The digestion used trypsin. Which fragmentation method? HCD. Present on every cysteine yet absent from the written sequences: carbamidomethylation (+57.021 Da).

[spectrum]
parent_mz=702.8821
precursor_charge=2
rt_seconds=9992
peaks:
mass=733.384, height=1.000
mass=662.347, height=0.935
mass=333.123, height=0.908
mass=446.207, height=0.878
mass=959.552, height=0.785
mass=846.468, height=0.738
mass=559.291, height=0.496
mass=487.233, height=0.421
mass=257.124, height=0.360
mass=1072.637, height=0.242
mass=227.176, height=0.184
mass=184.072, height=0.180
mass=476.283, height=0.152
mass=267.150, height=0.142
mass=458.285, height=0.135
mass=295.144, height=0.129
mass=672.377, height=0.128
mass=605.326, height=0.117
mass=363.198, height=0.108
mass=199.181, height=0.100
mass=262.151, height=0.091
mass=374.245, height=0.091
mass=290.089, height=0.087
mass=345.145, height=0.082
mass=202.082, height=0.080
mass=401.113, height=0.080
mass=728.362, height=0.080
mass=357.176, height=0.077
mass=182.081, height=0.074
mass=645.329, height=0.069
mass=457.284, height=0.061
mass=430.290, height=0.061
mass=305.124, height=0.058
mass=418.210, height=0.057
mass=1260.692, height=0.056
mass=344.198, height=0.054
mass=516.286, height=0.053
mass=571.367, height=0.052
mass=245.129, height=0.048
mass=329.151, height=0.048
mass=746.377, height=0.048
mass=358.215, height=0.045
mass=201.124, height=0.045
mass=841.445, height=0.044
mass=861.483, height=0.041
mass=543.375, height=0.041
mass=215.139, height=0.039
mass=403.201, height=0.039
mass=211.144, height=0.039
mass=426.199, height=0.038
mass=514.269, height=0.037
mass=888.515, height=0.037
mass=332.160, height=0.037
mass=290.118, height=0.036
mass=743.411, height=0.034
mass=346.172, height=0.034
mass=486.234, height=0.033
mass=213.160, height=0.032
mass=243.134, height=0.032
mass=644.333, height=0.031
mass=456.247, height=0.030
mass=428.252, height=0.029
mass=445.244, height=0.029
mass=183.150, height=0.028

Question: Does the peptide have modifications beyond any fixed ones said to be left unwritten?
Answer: Yes; carbamylation on the N-terminus.

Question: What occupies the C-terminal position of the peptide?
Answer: Arginine [R].

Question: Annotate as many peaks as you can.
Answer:
184.07 b2-H2O+
199.18 internal IL-CO
202.08 b2+
215.14 internal IT
227.18 internal IL
243.13 internal EI
262.15 y2+
305.12 a3+
333.12 b3+
346.17 y3-NH3+
358.22 internal MIL
363.20 y3+
418.21 a4+
446.21 b4+
476.28 y4+
559.29 b5+
605.33 y5+
644.33 y6-H2O+
662.35 y6+
672.38 b6+
733.38 y7+
743.41 b7+
846.47 y8+
959.55 y9+
1072.64 y10+
1260.69 y12+

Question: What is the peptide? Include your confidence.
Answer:
- [+43.0058]-TGMILLAGEITSR	0.99

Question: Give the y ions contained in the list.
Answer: y2, y3, y4, y5, y6, y7, y8, y9, y10 and y12.

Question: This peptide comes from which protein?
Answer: S-adenosylmethionine synthase isoform type-2 (MAT2A, P31153), residues 62 to 74.

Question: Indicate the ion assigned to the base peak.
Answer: Ion: y7+. m/z: 733.384. Corresponds to the last 7 residues (AGEITSR), charge 1+.

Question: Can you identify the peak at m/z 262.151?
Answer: The peak at m/z 262.151 is the ion y2+, which here means the last 2 residues (SR), charge 1+.